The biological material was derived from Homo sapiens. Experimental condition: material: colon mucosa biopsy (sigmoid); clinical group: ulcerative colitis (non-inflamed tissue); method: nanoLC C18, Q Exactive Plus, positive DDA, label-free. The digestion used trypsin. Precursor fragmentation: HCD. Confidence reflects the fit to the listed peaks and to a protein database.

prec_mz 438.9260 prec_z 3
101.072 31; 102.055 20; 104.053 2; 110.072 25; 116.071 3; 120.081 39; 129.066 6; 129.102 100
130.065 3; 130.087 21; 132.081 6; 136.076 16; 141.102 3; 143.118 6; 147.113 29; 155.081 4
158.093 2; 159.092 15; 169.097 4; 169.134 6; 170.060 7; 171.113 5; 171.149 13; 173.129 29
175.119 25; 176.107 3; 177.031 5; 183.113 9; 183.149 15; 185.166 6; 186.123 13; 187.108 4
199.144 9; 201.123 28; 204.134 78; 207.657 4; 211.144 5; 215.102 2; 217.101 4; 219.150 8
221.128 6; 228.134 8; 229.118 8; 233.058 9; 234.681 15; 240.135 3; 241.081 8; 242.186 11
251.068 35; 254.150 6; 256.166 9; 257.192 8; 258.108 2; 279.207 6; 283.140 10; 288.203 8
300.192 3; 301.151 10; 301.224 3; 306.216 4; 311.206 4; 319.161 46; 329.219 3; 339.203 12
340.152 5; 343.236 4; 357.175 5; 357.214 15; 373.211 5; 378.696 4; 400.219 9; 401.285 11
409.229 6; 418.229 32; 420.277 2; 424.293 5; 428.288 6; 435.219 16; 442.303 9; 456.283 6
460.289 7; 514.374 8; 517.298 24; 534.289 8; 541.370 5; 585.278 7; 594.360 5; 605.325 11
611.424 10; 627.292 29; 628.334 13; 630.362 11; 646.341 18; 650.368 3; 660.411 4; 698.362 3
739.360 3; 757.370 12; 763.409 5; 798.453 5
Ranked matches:
1. IKTVVQEVVDGK | 99%
Formula: C58H103N15O19
Intensity explained: 44%
Organism: Homo sapiens
Observed mass: 1313.756 Da
Peak annotations: 147.113: y1, 204.134: y2, 319.161: y3, 418.229: y4, 517.298: y5, 646.341: y6, 242.186: b2, 343.236: b3, 442.303: b4, 541.370: b5, 129.102: y1-H2O, 130.087: y1-NH3, 186.123: y2-H2O, 187.108: y2-NH3, 301.151: y3-H2O, 400.219: y4-H2O, 628.334: y6-H2O, 757.370: y7-NH3, 378.696: y7-H2O(2+), 424.293: b4-H2O, 300.192: internal TVV, 311.206: internal KTV-H2O, 329.219: internal KTV, 357.175: internal VQE, 428.288: internal KTVV, 101.072: immonium Q, 102.055: immonium E